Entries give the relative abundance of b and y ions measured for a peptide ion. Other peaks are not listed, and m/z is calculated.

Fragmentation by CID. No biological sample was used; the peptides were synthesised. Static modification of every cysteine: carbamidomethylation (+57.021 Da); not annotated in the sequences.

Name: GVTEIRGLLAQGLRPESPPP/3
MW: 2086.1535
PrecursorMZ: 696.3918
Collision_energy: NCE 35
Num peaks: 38
213.123 30 y2
310.176 123 y3
390.206 6 y7^2
397.208 14 y4
413.743 7 b8^2
446.748 10 y8^2
470.285 13 b9^2
475.259 4 y9^2
500.271 4 b5
526.251 8 y5
539.288 14 y10^2
569.833 34 b11^2
574.807 15 y11^2
598.343 14 b12^2
623.304 104 y6
631.349 34 y12^2
654.885 57 b13^2
687.891 32 y13^2
716.401 4 y14^2
732.936 325 b14^2
779.405 21 y7
781.462 18 b15^2
794.452 12 y15^2
826.478 19 b8
845.984 89 b16^2
889.500 999 b17^2
892.489 9 y8
915.515 4 y17^2
938.026 72 b18^2
939.562 35 b9
949.510 28 y9
1010.599 3 b10
1077.569 6 y10
1138.658 2 b11
1148.606 6 y11
1195.679 2 b12
1261.690 3 y12
1308.763 1 b13

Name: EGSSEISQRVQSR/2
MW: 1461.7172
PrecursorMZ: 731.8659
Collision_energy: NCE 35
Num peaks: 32
262.151 21 y2
274.103 3 b3
361.135 9 b4
387.222 12 y6^2
390.210 54 y3
430.738 26 y7^2
487.281 312 y8^2
487.731 312 b9^2
489.278 110 y4
490.178 35 b5
537.265 4 b10^2
551.802 28 y9^2
595.318 35 y10^2
601.294 4 b11^2
603.262 17 b6
638.834 63 y11^2
644.810 9 b12^2
645.379 13 y5
667.345 999 y12^2
690.294 8 b7
773.438 6 y6
818.353 21 b8
860.470 19 y7
973.554 10 y8
974.454 56 b9
1073.522 42 b10
1102.596 3 y9
1189.628 1 y10
1201.581 51 b11
1276.660 1 y11
1288.613 63 b12
1333.682 1 y12

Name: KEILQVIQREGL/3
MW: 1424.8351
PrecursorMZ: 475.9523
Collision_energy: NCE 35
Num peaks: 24
186.118 2 b3^2
189.123 28 y2
237.637 1 y4^2
258.145 6 b2
301.666 62 y5^2
306.689 145 b5^2
318.166 24 y3
356.224 312 b6^2
358.208 400 y6^2
371.229 31 b3
407.743 135 y7^2
412.766 744 b7^2
476.795 1 b8^2
484.313 59 b4
528.314 15 y9^2
554.846 106 b9^2
602.326 999 y5
612.372 291 b5
619.367 121 b10^2
647.878 295 b11^2
711.440 642 b6
715.410 289 y6
814.478 83 y7
824.524 39 b7

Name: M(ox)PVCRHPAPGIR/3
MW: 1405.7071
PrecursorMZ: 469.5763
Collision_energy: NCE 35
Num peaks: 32
173.116 51 y3^2
175.119 72 y1
221.642 60 y4^2
245.095 24 b2
257.161 39 y5^2
288.203 15 y2
305.687 334 y6^2
330.651 32 b5^2
344.164 46 b3
345.224 54 y3
374.217 104 y7^2
399.181 231 b6^2
442.277 999 y4
447.707 124 b7^2
452.267 312 y8^2
483.226 274 b8^2
504.194 13 b4
513.314 71 y5
531.752 146 b9^2
532.283 340 y9^2
560.263 84 b10^2
581.817 298 y10^2
610.367 380 y6
616.805 165 b11^2
630.343 405 y11^2
660.296 51 b5
747.426 17 y7
797.355 218 b6
894.407 7 b7
903.527 2 y8
965.444 26 b8
1062.497 2 b9

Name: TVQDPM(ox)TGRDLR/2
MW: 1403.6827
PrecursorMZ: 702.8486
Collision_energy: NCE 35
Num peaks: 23
201.123 1 b2
288.203 620 y2
329.182 8 b3
359.204 3 y6^2
403.230 12 y3
444.209 24 b4
481.248 999 y8^2
541.262 3 b5
559.251 7 b10^2
559.331 7 y4
602.791 14 y10^2
616.353 15 y5
652.325 5 y11^2
688.297 11 b6
717.400 9 y6
789.345 5 b7
846.366 1 b8
864.436 1 y7
961.488 38 y8
1002.467 7 b9
1076.515 1 y9
1117.494 516 b10
1230.578 20 b11

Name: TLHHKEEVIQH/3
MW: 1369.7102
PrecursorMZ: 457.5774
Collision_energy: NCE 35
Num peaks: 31
156.077 114 y1
199.113 4 y3^2
215.139 67 b2
245.132 1 b4^2
248.648 19 y4^2
284.135 30 y2
309.180 54 b5^2
313.169 5 y5^2
352.198 100 b3
373.701 94 b6^2
377.690 4 y6^2
397.219 87 y3
438.222 117 b7^2
441.738 145 y7^2
487.756 133 b8^2
489.257 61 b4
496.288 80 y4
510.267 514 y8^2
544.298 83 b9^2
578.797 999 y9^2
608.328 299 b10^2
617.352 56 b5
625.330 80 y5
635.339 22 y10^2
746.394 4 b6
754.373 45 y6
875.437 8 b7
882.468 41 y7
974.505 7 b8
1019.527 4 y8
1087.589 2 b9

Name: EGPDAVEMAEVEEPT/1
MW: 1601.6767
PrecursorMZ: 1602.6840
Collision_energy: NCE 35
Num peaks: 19
470.188 2 b5
475.203 1 y4
569.257 14 b6
574.272 1 y5
698.299 23 b7
703.314 1 y6
774.352 6 y7
829.340 43 b8
900.377 80 b9
905.392 9 y8
1029.419 171 b10
1034.435 13 y9
1128.488 329 b11
1133.503 1 y10
1204.540 4 y11
1257.530 301 b12
1386.573 999 b13
1416.620 12 y13
1483.626 35 b14

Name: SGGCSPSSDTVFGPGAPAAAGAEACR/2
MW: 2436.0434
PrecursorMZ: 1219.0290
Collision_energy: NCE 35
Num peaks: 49
362.113 1 b4
406.187 32 y3
449.145 5 b5
535.229 36 y4
546.198 3 b6
606.266 20 y5
628.296 3 y14^2
633.230 11 b7
663.288 129 y6
701.830 7 y15^2
720.262 12 b8
734.325 154 y7
751.364 2 y16^2
805.362 159 y8
835.289 61 b9
859.402 2 y18^2
876.399 22 y9
902.918 2 y19^2
936.336 25 b10
946.434 4 y20^2
973.452 999 y10
994.960 295 y21^2
1035.405 167 b11
1038.476 98 y22^2
1044.489 92 y11
1101.511 49 y12
1118.491 12 y23^2
1147.002 88 y24^2
1175.513 35 y25^2
1182.473 253 b12
1198.563 429 y13
1239.495 68 b13
1255.585 804 y14
1336.547 11 b14
1393.569 28 b15
1402.653 582 y15
1464.606 330 b16
1501.722 79 y16
1561.659 4 b17
1602.769 101 y17
1632.696 77 b18
1703.733 69 b19
1717.796 39 y18
1774.770 62 b20
1804.828 25 y19
1831.792 6 b21
1891.860 10 y20
1902.829 21 b22
1988.913 22 y21

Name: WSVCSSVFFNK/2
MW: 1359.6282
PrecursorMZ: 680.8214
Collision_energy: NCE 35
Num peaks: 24
261.156 130 y2
274.119 146 b2
327.684 17 y5^2
371.200 8 y6^2
373.187 73 b3
408.224 287 y3
414.716 9 y7^2
494.731 69 y8^2
533.218 115 b4
544.266 224 y9^2
555.293 621 y4
587.782 54 y10^2
620.250 47 b5
654.361 287 y5
707.282 16 b6
741.393 300 y6
806.350 77 b7
828.425 562 y7
953.419 82 b8
988.456 999 y8
1087.524 729 y9
1100.487 59 b9
1174.556 222 y10
1214.530 65 b10

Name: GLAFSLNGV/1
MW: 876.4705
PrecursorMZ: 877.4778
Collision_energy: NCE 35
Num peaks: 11
289.151 72 y3
389.218 96 b4
402.235 95 y4
476.250 331 b5
489.267 572 y5
589.334 999 b6
636.335 890 y6
703.377 685 b7
707.372 590 y7
760.399 653 b8
820.456 3 y8

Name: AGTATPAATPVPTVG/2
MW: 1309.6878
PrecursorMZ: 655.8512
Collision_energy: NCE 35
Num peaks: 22
230.114 7 b3
276.155 7 y3
301.151 14 b4
373.208 593 y4
402.198 216 b5
472.277 11 y5
499.251 13 b6
569.329 333 y6
570.288 115 b7
641.325 890 b8
670.377 999 y7
741.414 52 y8
742.373 259 b9
812.451 16 y9
839.426 9 b10
909.504 566 y10
938.494 992 b11
1010.552 41 y11
1035.547 4 b12
1081.589 23 y12
1136.595 109 b13
1182.636 1 y13

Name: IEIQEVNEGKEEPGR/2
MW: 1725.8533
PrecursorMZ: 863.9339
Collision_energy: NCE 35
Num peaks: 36
243.134 15 b2
329.193 477 y3
356.218 27 b3
386.701 2 y7^2
451.222 4 y8^2
458.236 216 y4
484.277 25 b4
508.244 12 y9^2
557.778 22 y10^2
587.278 264 y5
613.319 86 b5
622.299 74 y11^2
635.320 9 b11^2
686.329 180 y12^2
712.388 79 b6
715.373 88 y6
742.871 999 y13^2
748.367 2 b13^2
772.395 486 y7
776.878 4 b14^2
807.392 104 y14^2
826.430 37 b7
901.437 195 y8
955.473 123 b8
1012.495 22 b9
1015.480 735 y9
1114.549 480 y10
1140.589 45 b10
1243.591 347 y11
1269.632 197 b11
1371.650 111 y12
1398.675 394 b12
1484.734 48 y13
1495.728 5 b13
1552.749 12 b14
1613.777 1 y14

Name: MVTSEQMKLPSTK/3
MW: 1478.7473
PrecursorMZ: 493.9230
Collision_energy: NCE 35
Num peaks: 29
147.113 1 y1
168.100 1 y3^2
216.626 1 y4^2
231.116 101 b2
248.160 3 y2
273.168 1 y5^2
332.164 13 b3
335.193 2 y3
337.216 4 y6^2
402.736 5 y7^2
419.196 6 b4
432.245 14 y4
468.220 11 b8^2
531.287 15 y9^2
545.329 9 y5
548.238 5 b5
573.288 5 b10^2
574.803 64 y10^2
616.804 66 b11^2
625.326 999 y11^2
667.328 14 b12^2
673.424 4 y6
674.861 263 y12^2
804.465 2 y7
807.338 2 b7
932.523 1 y8
935.432 1 b8
1048.517 1 b9
1148.598 1 y10